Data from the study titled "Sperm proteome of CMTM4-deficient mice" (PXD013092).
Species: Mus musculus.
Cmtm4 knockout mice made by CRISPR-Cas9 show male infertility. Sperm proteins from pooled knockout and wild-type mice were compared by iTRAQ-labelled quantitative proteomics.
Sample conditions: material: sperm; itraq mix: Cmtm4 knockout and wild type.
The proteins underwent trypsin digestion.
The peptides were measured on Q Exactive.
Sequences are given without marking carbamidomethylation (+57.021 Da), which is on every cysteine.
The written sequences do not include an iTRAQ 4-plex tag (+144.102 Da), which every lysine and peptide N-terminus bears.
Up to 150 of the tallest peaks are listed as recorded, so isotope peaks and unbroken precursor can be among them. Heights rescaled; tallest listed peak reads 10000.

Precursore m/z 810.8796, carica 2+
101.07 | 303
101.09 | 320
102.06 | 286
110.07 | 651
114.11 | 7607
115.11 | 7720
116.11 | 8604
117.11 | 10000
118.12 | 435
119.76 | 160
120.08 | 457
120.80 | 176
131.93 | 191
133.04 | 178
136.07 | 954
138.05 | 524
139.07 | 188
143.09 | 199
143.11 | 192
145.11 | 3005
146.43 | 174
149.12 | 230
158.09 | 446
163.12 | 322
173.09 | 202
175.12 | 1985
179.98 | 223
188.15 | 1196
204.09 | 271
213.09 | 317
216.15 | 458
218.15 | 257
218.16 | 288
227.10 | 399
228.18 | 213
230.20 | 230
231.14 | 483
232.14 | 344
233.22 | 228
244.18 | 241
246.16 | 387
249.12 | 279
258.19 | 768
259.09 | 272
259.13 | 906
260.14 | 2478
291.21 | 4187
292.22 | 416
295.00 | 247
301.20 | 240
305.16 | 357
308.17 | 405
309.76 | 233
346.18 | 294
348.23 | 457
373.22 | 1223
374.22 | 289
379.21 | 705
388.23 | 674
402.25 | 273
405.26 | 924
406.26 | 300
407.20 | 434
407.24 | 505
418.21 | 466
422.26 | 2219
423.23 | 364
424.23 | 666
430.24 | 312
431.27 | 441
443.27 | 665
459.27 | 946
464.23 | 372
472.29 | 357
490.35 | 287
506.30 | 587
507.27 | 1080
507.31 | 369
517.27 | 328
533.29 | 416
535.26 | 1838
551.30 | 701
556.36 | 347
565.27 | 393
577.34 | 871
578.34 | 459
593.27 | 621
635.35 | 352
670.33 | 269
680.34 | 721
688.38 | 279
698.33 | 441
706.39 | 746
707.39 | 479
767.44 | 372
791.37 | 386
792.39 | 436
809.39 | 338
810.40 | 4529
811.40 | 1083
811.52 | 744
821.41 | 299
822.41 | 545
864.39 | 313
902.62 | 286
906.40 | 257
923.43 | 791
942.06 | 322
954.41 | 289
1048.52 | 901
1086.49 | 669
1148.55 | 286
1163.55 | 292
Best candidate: DFQYNEEEMK (99%)
Modified residues: only the fixed ones | Chemical formula: C65[13C]6H105N15[15N]2O24S | Calculated monoisotopic mass: 1619.7381 Da | Mass error: +4.0 ppm | Explained intensity: 58% | Bond coverage: 8 of 9 | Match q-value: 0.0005 | Protein: V-type proton ATPase subunit C 1 (Atp6v1c1, Q9Z1G3) | Location: 250-259 | Protein's organism: Mus musculus | Observed mass: 1619.745 Da
Annotation: y1 +K 291.21; y2 +M 422.26; y3 +E 551.30; y4 +E 680.34; y6 +NE 923.43; y7 +Y 1086.49; b1 +D 260.14; b2 +F 407.20; b3 +Q 535.26; b4 +Y 698.33; y3-H2O 533.29; y5-H2O 791.37; y6-NH3 906.40; a2 379.21; a3 507.27; a4 670.33; Imm-Q 101.07; Imm-E 102.06; Imm-F 120.08; Imm-Y 136.07; cleaved tag 145.11; reporter ion 114.11; reporter ion 115.11; reporter ion 116.11; reporter ion 117.11; reporter ion iso1 118.12; y1 iso1 292.22